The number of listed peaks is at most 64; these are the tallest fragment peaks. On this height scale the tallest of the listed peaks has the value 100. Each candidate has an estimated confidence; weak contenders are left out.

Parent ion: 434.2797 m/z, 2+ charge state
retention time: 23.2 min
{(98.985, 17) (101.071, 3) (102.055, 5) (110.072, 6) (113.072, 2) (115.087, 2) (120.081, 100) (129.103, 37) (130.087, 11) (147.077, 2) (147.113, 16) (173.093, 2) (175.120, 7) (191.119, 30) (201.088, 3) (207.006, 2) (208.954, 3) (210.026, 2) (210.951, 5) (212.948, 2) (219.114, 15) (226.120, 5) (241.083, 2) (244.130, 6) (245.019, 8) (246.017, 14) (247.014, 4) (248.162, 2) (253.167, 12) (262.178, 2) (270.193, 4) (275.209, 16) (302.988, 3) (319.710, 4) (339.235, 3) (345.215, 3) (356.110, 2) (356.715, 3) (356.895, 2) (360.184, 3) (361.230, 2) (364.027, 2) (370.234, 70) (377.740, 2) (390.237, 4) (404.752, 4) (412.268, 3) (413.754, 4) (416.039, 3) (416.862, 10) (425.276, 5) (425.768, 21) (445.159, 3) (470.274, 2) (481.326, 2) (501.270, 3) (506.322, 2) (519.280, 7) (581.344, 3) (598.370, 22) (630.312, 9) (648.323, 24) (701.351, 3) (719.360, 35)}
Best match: IRPRPTK, 0.95
Mods: none
Molecular formula: C38H70N14O9
Stretches of unproven order: P3-R4
Peaks accounted for: 129.10 [y1-H2O], 130.09 [y1-NH3], 147.11 [y1], 248.16 [y2], 253.17 [b2-NH3], 262.18 [b4++], 270.19 [b2], 345.22 [y3], 361.23 [b6++], 377.74 [y6++], 425.28 [precursor-H2O++], 425.77 [precursor-NH3++], 506.32 [b4-NH3], 581.34 [y5-NH3], 598.37 [y5]
Probably mixed in: FAEEDKK/2 at m/z 433.72, with 219.11 [b2], 275.21 [y2], 390.24 [y3], 519.28 [y4], 648.32 [y5], 719.36 [y6]

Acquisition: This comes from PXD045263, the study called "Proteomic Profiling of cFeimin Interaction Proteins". Origin (species): Homo sapiens. Experimental condition: strain: HSkMC; material: skeletal muscle cells; genotype: overexpression of Flag-tagged cFeimin; treatment: adenoviral infection; bait Flag-cFeimin; time: 48 h differentiation; extract: anti-Flag (DYKDDDK) agarose pull-down; fraction: gel region 50-75 kDa. Protein cleavage by trypsin. Measured on Orbitrap Fusion (HCD).